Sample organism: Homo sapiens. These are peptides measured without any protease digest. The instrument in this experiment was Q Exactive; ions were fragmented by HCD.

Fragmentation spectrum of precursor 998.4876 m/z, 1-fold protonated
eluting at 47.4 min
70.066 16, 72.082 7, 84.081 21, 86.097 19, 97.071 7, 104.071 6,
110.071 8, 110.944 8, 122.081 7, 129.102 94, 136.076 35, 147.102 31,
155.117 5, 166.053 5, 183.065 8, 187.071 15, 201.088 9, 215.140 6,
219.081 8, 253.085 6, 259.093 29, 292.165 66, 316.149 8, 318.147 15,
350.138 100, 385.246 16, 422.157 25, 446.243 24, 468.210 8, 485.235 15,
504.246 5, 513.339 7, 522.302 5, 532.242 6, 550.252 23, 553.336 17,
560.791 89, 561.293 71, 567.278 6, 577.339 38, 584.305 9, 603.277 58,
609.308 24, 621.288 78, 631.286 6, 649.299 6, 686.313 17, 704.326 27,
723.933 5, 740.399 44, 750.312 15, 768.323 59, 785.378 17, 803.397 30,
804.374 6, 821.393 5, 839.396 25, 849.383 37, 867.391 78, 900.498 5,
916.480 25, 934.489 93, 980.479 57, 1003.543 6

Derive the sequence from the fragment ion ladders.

Given a precursor m/z of 998.4876 and a charge of 1+, the neutral mass equals 997.480 Da.

Here is the b series, read from the N-terminus and starting from a proton (1.007):
b2 259.093: +258.086 = maybe E + E
b3 422.157: +163.064 = Y
b4 550.252: +128.095 = K
b5 621.288: +71.036 = A
b6 768.323: +147.035 = M(+15.99)
b7 867.391: +99.068 = V
MH+ - H2O - last b ion: 113.09 = L/I

Partial sequence: <gap 258.086>YKAM(ox)VL. L = Leu or Ile.

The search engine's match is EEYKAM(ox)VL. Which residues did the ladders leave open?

Gap 258.086 -> EE (258.085)
The peptide's calculated mass is 997.479 Da.

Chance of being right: 0.99
Ion assignments: 934.489 parent-CH4SO+, 867.391 b7+, 621.288 b5+, 768.323 b6+, 603.277 b5-H2O+, 980.479 parent-H2O+, 740.399 y6+, 577.339 y5+, 849.383 b7-H2O+, 136.076 immonium Y, 803.397 b7-CH4SO+, 259.093 b2+, 704.326 b6-CH4SO+, 839.396 a7+, 422.157 b3+, 446.243 internal KAM(ox)V, 550.252 b4+, 84.081 immonium K-NH3, 86.097 immonium L/I, 385.246 y4-CH4SO+, 750.312 b6-H2O+, 318.147 internal AM(ox)V, 513.339 y5-CH4SO+, 72.082 immonium V, 532.242 b4-H2O+